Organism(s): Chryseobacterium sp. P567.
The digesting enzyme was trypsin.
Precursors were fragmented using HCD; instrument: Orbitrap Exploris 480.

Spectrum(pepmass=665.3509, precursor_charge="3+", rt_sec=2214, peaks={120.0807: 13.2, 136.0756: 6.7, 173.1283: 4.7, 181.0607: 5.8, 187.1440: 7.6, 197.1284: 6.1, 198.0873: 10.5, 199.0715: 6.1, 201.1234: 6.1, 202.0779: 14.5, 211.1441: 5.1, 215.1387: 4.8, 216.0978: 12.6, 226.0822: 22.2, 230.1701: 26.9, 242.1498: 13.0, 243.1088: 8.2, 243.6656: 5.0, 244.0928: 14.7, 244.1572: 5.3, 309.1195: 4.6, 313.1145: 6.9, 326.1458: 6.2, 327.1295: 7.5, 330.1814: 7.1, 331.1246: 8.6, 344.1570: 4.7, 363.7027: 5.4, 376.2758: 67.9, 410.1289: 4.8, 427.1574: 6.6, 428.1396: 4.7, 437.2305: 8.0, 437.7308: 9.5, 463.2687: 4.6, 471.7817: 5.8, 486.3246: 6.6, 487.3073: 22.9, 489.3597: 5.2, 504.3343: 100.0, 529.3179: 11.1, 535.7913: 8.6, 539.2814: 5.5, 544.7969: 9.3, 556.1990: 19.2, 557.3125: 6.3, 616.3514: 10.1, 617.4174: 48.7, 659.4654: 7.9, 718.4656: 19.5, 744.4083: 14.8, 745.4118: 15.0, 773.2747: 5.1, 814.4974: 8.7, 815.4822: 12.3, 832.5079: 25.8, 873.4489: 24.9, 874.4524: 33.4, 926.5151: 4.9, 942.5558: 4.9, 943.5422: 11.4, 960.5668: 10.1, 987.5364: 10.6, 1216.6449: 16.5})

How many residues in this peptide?
Residues: 15.

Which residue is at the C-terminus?
That is lysine (K).

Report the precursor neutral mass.
Evaluating 3 × (m/z − 1.00728) gives 1993.031 Da.

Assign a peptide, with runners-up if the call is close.
ENSNEFSIIQNTLQK[TMT6plex]
P(correct): 99%

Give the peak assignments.
120.08 = F immonium, 173.13 = int. SI-28, 187.14 = int. TL-28, 197.13 = int. TL-18, 201.12 = int. SI, 215.14 = int. TL, 216.10 = a2, 226.08 = b2-18, 230.17 = tag ion, 242.15 = int. IQ, 243.11 = int. QN, 244.09 = b2, 244.16 = y2-17(2+), 313.11 = b3-18, 326.15 = int. QNT-18, 331.12 = b3, 344.16 = int. QNT, 376.28 = y1, 427.16 = b4-18, 428.14 = b4-17, 471.78 = y6-18(2+), 486.32 = y2-18, 487.31 = y2-17, 504.33 = y2, 556.20 = b5-18, 617.42 = y3, 718.47 = y4, 814.50 = y5-18, 815.48 = y5-17, 832.51 = y5, 942.56 = y6-18, 943.54 = y6-17, 960.57 = y6

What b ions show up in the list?
b2 and b3.

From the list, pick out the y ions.
y1, y2, y3, y4, y5 and y6.